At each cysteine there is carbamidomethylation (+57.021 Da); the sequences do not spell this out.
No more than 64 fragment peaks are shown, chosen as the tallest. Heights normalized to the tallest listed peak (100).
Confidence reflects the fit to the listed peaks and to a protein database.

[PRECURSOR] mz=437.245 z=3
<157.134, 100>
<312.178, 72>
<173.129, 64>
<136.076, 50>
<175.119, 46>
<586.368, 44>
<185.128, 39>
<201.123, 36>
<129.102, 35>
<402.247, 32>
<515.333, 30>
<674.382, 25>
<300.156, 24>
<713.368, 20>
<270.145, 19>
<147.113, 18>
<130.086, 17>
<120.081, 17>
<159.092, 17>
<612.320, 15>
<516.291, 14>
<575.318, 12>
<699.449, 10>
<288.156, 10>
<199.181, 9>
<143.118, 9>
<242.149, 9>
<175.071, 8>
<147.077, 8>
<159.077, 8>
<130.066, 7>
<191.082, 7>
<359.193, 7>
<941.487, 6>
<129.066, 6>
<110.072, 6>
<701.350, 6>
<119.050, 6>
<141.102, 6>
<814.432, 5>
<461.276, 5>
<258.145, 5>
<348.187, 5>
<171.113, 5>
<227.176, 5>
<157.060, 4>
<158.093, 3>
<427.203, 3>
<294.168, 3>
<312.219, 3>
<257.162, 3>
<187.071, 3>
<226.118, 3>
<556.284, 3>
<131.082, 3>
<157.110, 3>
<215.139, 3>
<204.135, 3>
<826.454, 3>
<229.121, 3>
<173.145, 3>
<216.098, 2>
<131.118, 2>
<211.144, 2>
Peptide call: ALLADLTGKDHR
Confidence: very strong, 99%
Other contenders: n/a
Elemental formula: C56H96N18O18
Calculated monoisotopic mass: 1308.7150 Da
Share of listed intensity explained: 36%
Bond coverage: 8 of 11
Precursor neutral mass: 1308.713 Da
Order not fixed by the main ion series: A1-L2, L3-A4, G8-K9
Fragment assignments:
110.072,imm(H)
157.110,y1-18
157.134,a2
158.093,y1-17
175.119,y1
185.128,b2
294.168,y2-18
300.156,int(LAD)
312.178,y2
348.187,y6-18^2+
427.203,y3
612.320,y5
713.368,y6
826.454,y7
941.487,y8

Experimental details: The proteins had been digested by trypsin. Spectrometer: Q Exactive.